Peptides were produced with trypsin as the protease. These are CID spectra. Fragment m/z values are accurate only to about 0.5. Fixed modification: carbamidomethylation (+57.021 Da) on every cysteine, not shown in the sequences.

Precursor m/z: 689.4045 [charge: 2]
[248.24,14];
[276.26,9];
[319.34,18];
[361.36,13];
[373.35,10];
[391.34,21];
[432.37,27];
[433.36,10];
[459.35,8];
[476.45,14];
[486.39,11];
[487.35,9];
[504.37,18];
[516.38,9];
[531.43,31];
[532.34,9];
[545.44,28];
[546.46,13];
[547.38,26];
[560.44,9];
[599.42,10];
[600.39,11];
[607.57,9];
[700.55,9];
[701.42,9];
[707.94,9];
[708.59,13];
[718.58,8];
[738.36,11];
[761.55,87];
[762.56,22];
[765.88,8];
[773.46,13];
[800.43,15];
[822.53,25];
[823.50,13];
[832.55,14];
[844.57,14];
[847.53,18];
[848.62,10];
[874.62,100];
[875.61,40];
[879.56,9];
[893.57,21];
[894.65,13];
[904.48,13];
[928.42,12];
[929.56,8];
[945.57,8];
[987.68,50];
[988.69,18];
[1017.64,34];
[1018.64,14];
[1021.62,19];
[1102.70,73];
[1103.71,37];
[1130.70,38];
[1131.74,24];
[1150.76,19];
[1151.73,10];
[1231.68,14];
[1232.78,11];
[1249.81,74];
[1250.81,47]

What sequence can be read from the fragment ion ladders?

A precursor at m/z 689.4045 with charge 2+ means a neutral mass of 1376.794 Da.

The y-ion series, read from the C-terminus, with a start of 19.018 (water plus a proton):
y? 361.36: +342.34 = a gap, perhaps R + W
y? 531.43: +170.07 = a gap, perhaps A + V, or G + L/I
y? 761.55: +230.12 = a gap, perhaps D + D, or E + T, or M + V
y? 874.62: +113.07 = L/I
y? 987.68: +113.06 = L/I
y? 1102.70: +115.02 = D
y? 1249.81: +147.11 = F
Mass difference, last y ion to MH+: 127.99 = K/Q

Start at 1.007 (a proton) and follow the b series from the N-terminus:
b2 276.26: +275.25 = a gap, perhaps C(+57.02) + D, or F + K/Q, or K/Q + M(+15.99)
b3 391.34: +115.08 = D
b4 504.37: +113.03 = L/I
b6 718.58: +214.21 = a gap, perhaps D + V, or L/I + T
b7 847.53: +128.95 = E
b8 904.48: +56.95 = G
b9 1017.64: +113.16 = L/I
b10 1130.70: +113.06 = L/I
b11 1231.68: +100.98 = T
Subtracting water and the last b ion from MH+: 128.11 = K/Q

The complement of y 761.55 lies 101.32 from b 718.58: T

We match the spectrum to KFDILTEGIITK, calculated mass 1376.792 Da. These steps cannot tell L from I or K from Q.

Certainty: 0.99
Annotated peaks:
- 248.24: y2 or a2
- 276.26: b2
- 361.36: y3
- 373.35: b3-H2O
- 391.34: b3
- 476.45: a4
- 486.39: b4-H2O
- 504.37: b4
- 531.43: y5
- 532.34: y5 iso1
- 599.42: b5-H2O
- 600.39: b5-NH3
- 700.55: b6-H2O
- 718.58: b6
- 761.55: y7
- 762.56: y7 iso1
- 847.53: b7
- 848.62: b7 iso1
- 874.62: y8
- 875.61: y8 iso1
- 904.48: b8
- 987.68: y9
- 988.69: y9 iso1
- 1017.64: b9
- 1018.64: b9 iso1
- 1102.70: y10
- 1103.71: y10 iso1
- 1130.70: b10
- 1131.74: b10 iso1
- 1231.68: b11
- 1249.81: y11
- 1250.81: y11 iso1